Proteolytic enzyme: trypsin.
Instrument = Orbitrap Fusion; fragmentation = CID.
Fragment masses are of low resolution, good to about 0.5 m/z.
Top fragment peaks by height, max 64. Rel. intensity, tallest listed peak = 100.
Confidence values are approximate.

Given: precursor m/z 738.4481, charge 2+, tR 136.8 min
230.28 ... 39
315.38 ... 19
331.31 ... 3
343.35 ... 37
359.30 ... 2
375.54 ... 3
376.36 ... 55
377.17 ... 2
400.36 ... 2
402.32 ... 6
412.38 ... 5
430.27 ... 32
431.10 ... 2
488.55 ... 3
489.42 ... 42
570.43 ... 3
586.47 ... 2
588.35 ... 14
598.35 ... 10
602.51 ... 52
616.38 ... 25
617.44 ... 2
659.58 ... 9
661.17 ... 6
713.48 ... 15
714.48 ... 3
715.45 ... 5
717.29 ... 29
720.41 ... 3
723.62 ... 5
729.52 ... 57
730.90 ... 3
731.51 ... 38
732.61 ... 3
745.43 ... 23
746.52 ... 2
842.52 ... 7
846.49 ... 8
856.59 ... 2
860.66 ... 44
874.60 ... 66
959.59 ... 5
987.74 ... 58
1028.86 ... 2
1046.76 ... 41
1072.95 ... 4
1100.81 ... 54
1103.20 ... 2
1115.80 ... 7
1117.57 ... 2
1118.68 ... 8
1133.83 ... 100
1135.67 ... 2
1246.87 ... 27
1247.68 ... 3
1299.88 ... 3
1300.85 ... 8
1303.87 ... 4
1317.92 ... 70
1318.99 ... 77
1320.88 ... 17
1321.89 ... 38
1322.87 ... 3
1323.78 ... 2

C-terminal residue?
It is lysine (K).

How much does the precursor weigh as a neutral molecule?
Subtract 1.00728 from the m/z and multiply the result by 2: 1474.882 Da.

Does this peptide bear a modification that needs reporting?
Yes, this peptide carries a TMT 6/10/11-plex tag on the N-terminus and a TMT 6/10/11-plex tag on K8.

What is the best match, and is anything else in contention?
[+229.1629]-LSWEELLK[+229.1629]
Certainty: firm

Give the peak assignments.
315.38 a1+ | 343.35 b1+ | 359.30 y1-NH3+ | 376.36 y1+ | 377.17 y1+ 13C | 402.32 a2+ | 412.38 b2-H2O+ | 430.27 b2+ | 489.42 y2+ | 588.35 a3+ | 598.35 b3-H2O+ | 602.51 y3+ | 616.38 b3+ | 617.44 b3+ 13C | 713.48 y4-H2O+ | 729.52 p-H2O++ | 731.51 y4+ | 732.61 y4+ 13C | 745.43 b4+ | 746.52 b4+ 13C | 842.52 y5-H2O+ | 846.49 a5+ | 856.59 b5-H2O+ | 860.66 y5+ | 874.60 b5+ | 959.59 a6+ | 987.74 b6+ | 1028.86 y6-H2O+ | 1046.76 y6+ | 1100.81 b7+ | 1115.80 y7-H2O+ | 1133.83 y7+

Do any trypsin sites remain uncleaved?
There are none.

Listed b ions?
b1, b2, b3, b4, b5, b6 and b7.